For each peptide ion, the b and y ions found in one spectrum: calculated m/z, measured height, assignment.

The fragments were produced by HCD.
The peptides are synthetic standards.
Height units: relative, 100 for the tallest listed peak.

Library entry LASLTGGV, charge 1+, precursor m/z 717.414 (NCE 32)
118.0863 (5) [y1]
175.1077 (29) [y2]
185.1284 (36) [b2]
232.1292 (17) [y3]
272.1605 (100) [b3]
333.1768 (73) [y4]
385.2445 (8) [b4]
446.2609 (15) [y5]
486.2922 (20) [b5]
533.2930 (14) [y6]
543.3137 (5) [b6]
600.3351 (5) [b7]
604.3301 (6) [y7]

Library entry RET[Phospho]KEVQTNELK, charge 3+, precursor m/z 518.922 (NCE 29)
147.1128 (76) [y1]
260.1969 (100) [y2]
286.1510 (73) [b2]
362.6549 (16) [b5(2+)]
366.6980 (6) [y6(2+)]
412.1891 (12) [b6(2+)]
416.2322 (6) [y7(2+)]
476.2184 (5) [b7(2+)]
503.2824 (16) [y4]
544.8010 (10) [y9(2+)]
583.7637 (8) [b9(2+)]
604.3301 (83) [y5]
648.2850 (35) [b10(2+)]
732.3887 (66) [y6]
823.3710 (7) [b6]
831.4570 (37) [y7]
960.4996 (12) [y8]

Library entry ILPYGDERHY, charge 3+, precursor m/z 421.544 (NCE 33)
182.0812 (19) [y1]
227.1754 (15) [b2]
302.6455 (10) [y4(2+)]
319.1401 (13) [y2]
360.1590 (4) [y5(2+)]
388.6697 (14) [y6(2+)]
470.2014 (23) [y7(2+)]
475.2412 (12) [y3]
518.7278 (32) [y8(2+)]
604.2838 (65) [y4]
719.3107 (11) [y5]
776.3322 (100) [y6]
939.3955 (86) [y7]

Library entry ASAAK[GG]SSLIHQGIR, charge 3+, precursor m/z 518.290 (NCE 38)
159.0764 (29) [b2]
175.1190 (16) [y1]
230.1135 (9) [b3]
288.2030 (2) [y2]
301.1506 (4) [b4]
305.6746 (32) [y5(2+)]
345.2245 (30) [y3]
362.2166 (7) [y6(2+)]
418.7587 (4) [y7(2+)]
462.2747 (11) [y8(2+)]
473.2831 (58) [y4]
505.7907 (37) [y9(2+)]
543.2885 (2) [b5]
610.3420 (100) [y5]
626.8597 (14) [y10(2+)]
662.3782 (11) [y11(2+)]
697.8968 (4) [y12(2+)]
723.4260 (42) [y6]
836.5101 (16) [y7]
923.5421 (31) [y8]
1010.5742 (69) [y9]
1252.7120 (2) [y10]

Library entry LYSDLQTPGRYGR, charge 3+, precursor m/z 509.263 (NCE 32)
175.1190 (2) [y1]
277.1547 (5) [b2]
353.1932 (3) [y6(2+)]
395.2037 (1) [y3]
403.7170 (3) [y7(2+)]
467.7463 (4) [y8(2+)]
524.2883 (34) [y9(2+)]
581.8018 (9) [y10(2+)]
625.3178 (100) [y11(2+)]
705.3791 (3) [y6]
706.8495 (33) [y12(2+)]
806.4268 (1) [y7]
918.4567 (2) [b8]

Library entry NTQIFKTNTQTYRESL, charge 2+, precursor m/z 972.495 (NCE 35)
216.0979 (26) [b2]
219.1339 (2) [y2]
344.1565 (75) [b3]
457.2405 (26) [b4]
504.2776 (11) [y4]
604.3090 (4) [b5]
667.3409 (13) [y5]
670.8439 (11) [y11(2+)]
744.3781 (10) [y12(2+)]
768.3887 (15) [y6]
798.9101 (2) [b13(2+)]
800.9201 (3) [y13(2+)]
833.4516 (5) [b7]
863.4314 (2) [b14(2+)]
864.9494 (2) [y14(2+)]
896.4472 (10) [y7]
906.9474 (3) [b15(2+)]
997.4949 (19) [y8]
1111.5378 (39) [y9]
1212.5854 (100) [y10]
1340.6804 (65) [y11]
1487.7489 (92) [y12]
1600.8330 (26) [y13]
1728.8915 (6) [y14]

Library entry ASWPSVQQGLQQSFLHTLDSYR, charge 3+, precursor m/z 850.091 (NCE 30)
175.1190 (7) [y1]
345.1557 (5) [b3]
425.2143 (33) [y3]
446.2196 (10) [y7(2+)]
502.7616 (3) [y8(2+)]
576.2958 (5) [y9(2+)]
619.8118 (7) [y10(2+)]
653.3253 (11) [y5]
683.8411 (5) [y11(2+)]
747.8704 (7) [y12(2+)]
754.3730 (30) [y6]
756.3675 (2) [b7]
804.4125 (7) [y13(2+)]
832.9232 (43) [y14(2+)]
891.4319 (34) [y7]
896.9525 (20) [y15(2+)]
897.9497 (8) [b16(2+)]
960.9818 (30) [y16(2+)]
1004.5160 (18) [y8]
1010.5160 (20) [y17(2+)]
1054.0320 (33) [y18(2+)]
1054.5316 (41) [b10]
1102.5583 (100) [y19(2+)]
1151.5844 (10) [y9]
1195.5980 (2) [y20(2+)]
1238.6165 (11) [y10]
1366.6750 (7) [y11]
1494.7335 (7) [y12]
1664.8391 (7) [y14]

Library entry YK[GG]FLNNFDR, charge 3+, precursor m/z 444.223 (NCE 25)
136.0744 (55) [imm. Y]
175.1190 (31) [y1]
219.1108 (10) [y3(2+)]
276.1323 (10) [y4(2+)]
290.1459 (78) [y2]
333.1537 (4) [y5(2+)]
390.7056 (9) [b5(2+)]
406.2085 (21) [b2]
437.2143 (100) [y3]
447.7271 (5) [b6(2+)]
551.2573 (74) [y4]
553.2769 (37) [b3]
584.2989 (5) [y8(2+)]
665.3002 (45) [y5]
666.3610 (30) [b4]
778.3842 (4) [y6]
780.4039 (24) [b5]
894.4468 (13) [b6]

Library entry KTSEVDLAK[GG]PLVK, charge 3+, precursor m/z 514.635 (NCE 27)
147.1128 (14) [y1]
228.6627 (3) [y4(2+)]
230.1499 (3) [b2]
246.1812 (10) [y2]
273.1501 (1) [b5(2+)]
317.1819 (1) [b3]
330.6636 (5) [b6(2+)]
349.7316 (12) [y5(2+)]
359.2653 (3) [y3]
385.2502 (21) [y6(2+)]
387.2056 (3) [b7(2+)]
422.7242 (2) [b8(2+)]
441.7922 (22) [y7(2+)]
446.2245 (15) [b4]
456.3181 (100) [y4]
499.3057 (5) [y8(2+)]
543.7931 (7) [b9(2+)]
545.2930 (16) [b5]
548.8398 (2) [y9(2+)]
648.8615 (3) [b11(2+)]
656.8772 (2) [y11(2+)]
660.3199 (74) [b6]
698.4559 (43) [y5]
707.4010 (3) [y12(2+)]
769.4930 (47) [y6]
773.4039 (25) [b7]
844.4411 (41) [b8]
882.5771 (8) [y7]
997.6041 (7) [y8]
1086.5790 (3) [b9]
1096.6725 (1) [y9]

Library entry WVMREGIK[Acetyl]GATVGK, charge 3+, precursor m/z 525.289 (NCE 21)
204.1343 (1) [y2]
286.1550 (11) [b2]
351.7109 (5) [y7(2+)]
404.2504 (1) [y4]
408.2529 (1) [y8(2+)]
436.7260 (2) [b7(2+)]
521.7787 (8) [b8(2+)]
532.3090 (13) [y6]
550.2895 (1) [b9(2+)]
579.3355 (5) [y11(2+)]
644.8557 (100) [y12(2+)]
694.3900 (28) [y13(2+)]
702.4145 (7) [y7]
759.3607 (2) [b6]
872.4447 (4) [b7]

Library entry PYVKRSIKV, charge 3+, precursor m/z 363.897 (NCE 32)
118.0863 (39) [y1]
246.1812 (41) [y2]
261.1234 (30) [b2]
365.7503 (17) [y6(2+)]
415.2845 (17) [y7(2+)]
486.8031 (5) [b8(2+)]
496.8162 (29) [y8(2+)]
602.3984 (22) [y5]
730.4934 (100) [y6]
829.5618 (21) [y7]

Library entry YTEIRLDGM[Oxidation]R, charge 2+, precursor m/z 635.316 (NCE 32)
175.1190 (25) [y1]
265.1183 (12) [b2]
379.1758 (50) [y3]
438.7396 (38) [y7(2+)]
891.4570 (100) [b7]